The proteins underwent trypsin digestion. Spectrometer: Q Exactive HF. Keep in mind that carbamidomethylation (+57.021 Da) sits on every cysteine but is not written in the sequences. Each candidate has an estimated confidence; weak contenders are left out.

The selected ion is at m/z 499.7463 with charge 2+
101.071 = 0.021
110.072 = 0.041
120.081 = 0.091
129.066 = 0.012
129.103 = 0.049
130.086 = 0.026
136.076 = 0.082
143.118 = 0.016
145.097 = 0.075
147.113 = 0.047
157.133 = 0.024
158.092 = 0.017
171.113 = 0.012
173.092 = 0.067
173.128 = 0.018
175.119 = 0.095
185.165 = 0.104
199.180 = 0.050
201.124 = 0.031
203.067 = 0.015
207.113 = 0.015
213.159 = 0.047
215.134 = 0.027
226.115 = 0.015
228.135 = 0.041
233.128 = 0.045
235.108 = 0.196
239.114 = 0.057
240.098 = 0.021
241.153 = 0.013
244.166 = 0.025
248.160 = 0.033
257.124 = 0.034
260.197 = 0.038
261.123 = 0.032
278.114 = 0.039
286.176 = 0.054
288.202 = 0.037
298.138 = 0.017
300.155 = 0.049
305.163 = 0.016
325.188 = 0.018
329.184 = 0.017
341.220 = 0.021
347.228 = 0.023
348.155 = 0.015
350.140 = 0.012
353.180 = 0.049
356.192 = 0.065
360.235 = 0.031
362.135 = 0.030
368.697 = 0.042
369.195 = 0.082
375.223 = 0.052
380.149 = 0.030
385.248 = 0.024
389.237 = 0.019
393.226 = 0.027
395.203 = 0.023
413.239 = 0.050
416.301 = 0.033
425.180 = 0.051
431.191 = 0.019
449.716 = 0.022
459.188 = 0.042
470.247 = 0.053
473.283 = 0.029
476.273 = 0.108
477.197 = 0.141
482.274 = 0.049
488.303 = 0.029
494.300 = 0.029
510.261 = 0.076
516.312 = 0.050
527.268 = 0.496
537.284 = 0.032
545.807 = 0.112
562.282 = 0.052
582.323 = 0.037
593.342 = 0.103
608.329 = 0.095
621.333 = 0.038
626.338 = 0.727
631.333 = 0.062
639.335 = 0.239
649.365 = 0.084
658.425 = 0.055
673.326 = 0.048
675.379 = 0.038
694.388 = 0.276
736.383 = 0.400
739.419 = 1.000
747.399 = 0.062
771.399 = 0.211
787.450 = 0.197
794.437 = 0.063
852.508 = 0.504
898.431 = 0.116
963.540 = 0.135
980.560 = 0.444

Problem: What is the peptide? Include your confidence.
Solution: {"DFPYSEIK": 0.99}

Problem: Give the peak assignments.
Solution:
ion	m/z
y6	736.383
y5	639.335
a2	235.108
y4	476.273
F immonium	120.081
Y immonium	136.076
y1-H2O	129.103
y1	147.113
y6++	368.697
y2	260.197
y1-NH3	130.086
y3	389.237
Probably mixed in: TAIVQQIIVGTHGR [z=3] - b2 173.092, y1 175.119, b3 286.176, y4 470.247, y5 527.268, y6 626.338, y7 739.419, y8 852.508, y9 980.560